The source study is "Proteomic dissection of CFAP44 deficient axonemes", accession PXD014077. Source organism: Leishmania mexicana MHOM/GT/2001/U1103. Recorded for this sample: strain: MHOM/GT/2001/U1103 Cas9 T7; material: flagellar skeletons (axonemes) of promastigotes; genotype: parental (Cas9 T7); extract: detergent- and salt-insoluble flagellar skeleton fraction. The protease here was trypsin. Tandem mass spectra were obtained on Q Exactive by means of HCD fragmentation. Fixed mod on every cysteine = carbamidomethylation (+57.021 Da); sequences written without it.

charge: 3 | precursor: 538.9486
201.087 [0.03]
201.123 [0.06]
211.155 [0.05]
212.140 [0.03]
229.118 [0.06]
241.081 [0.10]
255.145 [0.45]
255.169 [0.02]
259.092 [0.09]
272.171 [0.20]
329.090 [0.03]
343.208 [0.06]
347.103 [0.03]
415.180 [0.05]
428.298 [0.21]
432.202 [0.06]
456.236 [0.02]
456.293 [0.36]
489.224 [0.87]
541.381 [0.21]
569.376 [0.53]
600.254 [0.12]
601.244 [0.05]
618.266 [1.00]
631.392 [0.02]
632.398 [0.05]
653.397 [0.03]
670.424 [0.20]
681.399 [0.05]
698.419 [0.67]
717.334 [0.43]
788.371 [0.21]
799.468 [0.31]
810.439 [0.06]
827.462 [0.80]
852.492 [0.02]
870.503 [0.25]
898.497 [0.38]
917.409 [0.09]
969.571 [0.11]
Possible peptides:
#1 RVSLLEEAVEGCPR - 99%
Modifications: only the fixed ones
Molecular formula: C67H115N21O23S
Precursor mass error: +2.7 ppm
Species: Leishmania mexicana
Peaks accounted for:
201.087,int. EA
201.123,int. SL
229.118,int. VE
241.081,int. EE-H2O
255.145,y2-NH3
259.092,int. EE
272.171,y2
329.090,int. EGC-H2O
343.208,b3
347.103,int. EGC
415.180,y3-NH3
428.298,a4
432.202,y3
456.293,b4
489.224,y4
541.381,a5
569.376,b5
600.254,y5-H2O
601.244,y5-NH3
618.266,y5
670.424,a6
698.419,b6
717.334,y6
788.371,y7
799.468,a7
810.439,b7-NH3
827.462,b7
870.503,a8
898.497,b8
917.409,y8